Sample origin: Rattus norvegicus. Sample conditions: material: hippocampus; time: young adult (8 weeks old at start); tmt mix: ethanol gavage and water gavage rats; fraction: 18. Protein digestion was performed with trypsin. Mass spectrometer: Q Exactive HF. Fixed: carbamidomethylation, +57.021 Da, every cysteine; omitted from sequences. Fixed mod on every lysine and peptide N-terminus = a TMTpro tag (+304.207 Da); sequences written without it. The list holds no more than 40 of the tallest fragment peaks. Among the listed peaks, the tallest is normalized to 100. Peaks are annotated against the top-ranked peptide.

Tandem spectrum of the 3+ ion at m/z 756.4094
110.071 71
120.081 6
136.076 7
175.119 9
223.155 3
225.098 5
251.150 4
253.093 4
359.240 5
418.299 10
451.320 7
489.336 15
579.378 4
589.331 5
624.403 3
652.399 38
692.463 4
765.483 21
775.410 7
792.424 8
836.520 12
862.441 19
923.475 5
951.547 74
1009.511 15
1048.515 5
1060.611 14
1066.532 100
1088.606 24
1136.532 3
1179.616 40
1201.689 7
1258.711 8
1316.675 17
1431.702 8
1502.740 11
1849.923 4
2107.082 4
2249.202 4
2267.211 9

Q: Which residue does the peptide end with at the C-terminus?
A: Arginine, R.

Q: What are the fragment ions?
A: {"175.119": "y1 +R", "359.240": "y3 +LA", "589.331": "y5 +TE", "775.410": "y6 +W", "862.441": "y7 +S", "1009.511": "y8 +F", "1066.532": "y9 +G", "1179.616": "y10 +L", "1316.675": "y11 +H", "1431.702": "y12 +D", "1502.740": "y13 +A", "1849.923": "y16 +AYI", "418.299": "b1 +L", "489.336": "b2 +A", "652.399": "b3 +Y", "765.483": "b4 +I", "836.520": "b5 +A", "951.547": "b6 +D", "1088.606": "b7 +H", "1201.689": "b8 +L", "1258.711": "b9 +G", "1048.515": "y9-H2O", "624.403": "a3", "1060.611": "a7", "2267.211": "parent", "223.155": "int HL-CO", "225.098": "int DH-CO", "251.150": "int HL", "253.093": "int DH", "110.071": "imm H", "120.081": "imm F", "136.076": "imm Y"}

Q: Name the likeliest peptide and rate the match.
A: LAYIADHLGFSWTELAR (prob. 99%)

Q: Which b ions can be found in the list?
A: b1, b2, b3, b4, b5, b6, b7, b8 and b9.

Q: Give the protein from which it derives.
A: Ankyrin 2 (Ank2, F1M5N3), residues 3528 to 3544 (shared; other genes: 1).

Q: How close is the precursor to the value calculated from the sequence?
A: That is an error of -0.3 ppm, since the calculated m/z is 756.4096.

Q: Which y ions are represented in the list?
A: y1, y3, y5, y6, y7, y8, y9, y10, y11, y12, y13 and y16.